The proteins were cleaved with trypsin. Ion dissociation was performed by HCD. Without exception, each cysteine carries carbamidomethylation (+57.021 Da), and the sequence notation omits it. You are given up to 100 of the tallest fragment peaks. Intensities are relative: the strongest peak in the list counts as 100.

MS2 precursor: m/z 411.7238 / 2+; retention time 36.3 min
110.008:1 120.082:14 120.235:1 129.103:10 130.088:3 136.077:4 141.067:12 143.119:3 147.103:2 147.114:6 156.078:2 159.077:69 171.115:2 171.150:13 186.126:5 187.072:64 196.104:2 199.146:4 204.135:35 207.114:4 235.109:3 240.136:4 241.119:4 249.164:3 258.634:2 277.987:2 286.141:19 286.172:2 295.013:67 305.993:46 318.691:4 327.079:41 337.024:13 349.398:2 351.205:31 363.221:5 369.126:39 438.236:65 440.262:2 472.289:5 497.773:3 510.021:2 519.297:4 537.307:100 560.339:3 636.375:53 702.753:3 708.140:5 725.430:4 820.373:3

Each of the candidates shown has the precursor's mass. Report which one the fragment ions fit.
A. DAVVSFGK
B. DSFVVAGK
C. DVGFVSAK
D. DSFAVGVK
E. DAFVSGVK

Chosen: A (DAVVSFGK). Ion types: b and y; matched: 9 for A, 2 for B, 1 for C, 1 for D and 4 for E.

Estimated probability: 99%
Ions assigned:
y5: 537.307
a2: 159.077
y4: 438.236
b2: 187.072
y6: 636.375
y2: 204.135
y3: 351.205
b3: 286.141
Imm-F: 120.082
internal VV-CO: 171.150
y1-H2O: 129.103
y1: 147.114
y2-H2O: 186.126
internal SF-CO: 207.114
y5-H2O: 519.297
internal VV: 199.146
y6++: 318.691
internal SF: 235.109
internal AV-CO: 143.119
y1-NH3: 130.088
internal AV: 171.115